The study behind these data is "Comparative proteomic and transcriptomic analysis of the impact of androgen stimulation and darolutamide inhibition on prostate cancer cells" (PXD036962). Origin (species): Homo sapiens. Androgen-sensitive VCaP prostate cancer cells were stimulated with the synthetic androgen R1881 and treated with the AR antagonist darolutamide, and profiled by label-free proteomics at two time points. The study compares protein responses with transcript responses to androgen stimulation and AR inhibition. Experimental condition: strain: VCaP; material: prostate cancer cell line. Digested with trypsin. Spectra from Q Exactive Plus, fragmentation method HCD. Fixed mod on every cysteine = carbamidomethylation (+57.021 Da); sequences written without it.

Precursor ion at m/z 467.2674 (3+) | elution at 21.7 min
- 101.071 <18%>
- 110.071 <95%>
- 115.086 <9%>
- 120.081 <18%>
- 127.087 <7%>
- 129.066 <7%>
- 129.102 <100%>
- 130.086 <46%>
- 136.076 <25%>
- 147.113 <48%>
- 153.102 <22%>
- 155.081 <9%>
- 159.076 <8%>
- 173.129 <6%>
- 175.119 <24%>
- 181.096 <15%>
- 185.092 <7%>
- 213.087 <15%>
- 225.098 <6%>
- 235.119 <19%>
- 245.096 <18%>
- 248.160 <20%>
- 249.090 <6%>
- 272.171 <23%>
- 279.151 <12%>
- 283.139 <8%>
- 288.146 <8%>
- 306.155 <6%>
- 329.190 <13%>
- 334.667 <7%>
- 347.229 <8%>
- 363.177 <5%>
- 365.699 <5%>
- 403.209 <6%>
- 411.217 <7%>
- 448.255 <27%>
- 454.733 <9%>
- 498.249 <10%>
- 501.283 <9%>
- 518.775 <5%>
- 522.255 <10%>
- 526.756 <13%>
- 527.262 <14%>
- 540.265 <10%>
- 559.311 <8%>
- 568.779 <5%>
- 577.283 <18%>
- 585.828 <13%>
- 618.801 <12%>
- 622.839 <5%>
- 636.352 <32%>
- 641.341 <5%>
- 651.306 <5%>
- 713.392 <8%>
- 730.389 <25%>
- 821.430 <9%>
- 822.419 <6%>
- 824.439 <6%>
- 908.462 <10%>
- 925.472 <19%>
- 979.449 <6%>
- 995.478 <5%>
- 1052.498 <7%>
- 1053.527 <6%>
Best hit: KTVRPTSAPDVTK, almost certain
PTMs: none; Chemical formula: C60H106N18O20; Monoisotopic mass: 1398.7831 Da; Error: -1.9 ppm; Explained intensity: 29%; Protein: TRIO and F-actin-binding protein (TRIOBP, Q9H2D6); Position in protein: 1884-1896
Peak identities:
mz,ion
129.102,y1-H2O
130.086,y1-NH3
147.113,y1
248.160,y2
347.229,y3
518.775,b10-NH3²⁺
559.311,y5
585.828,y11²⁺
636.352,y12²⁺
Probable second peptide in the scan: HPAPHQPGQPGFK, 3+, precursor 466.57. Ions: b2 235.119, b3 306.155, b4 403.209, y4 448.255, b5 540.265, y7 730.389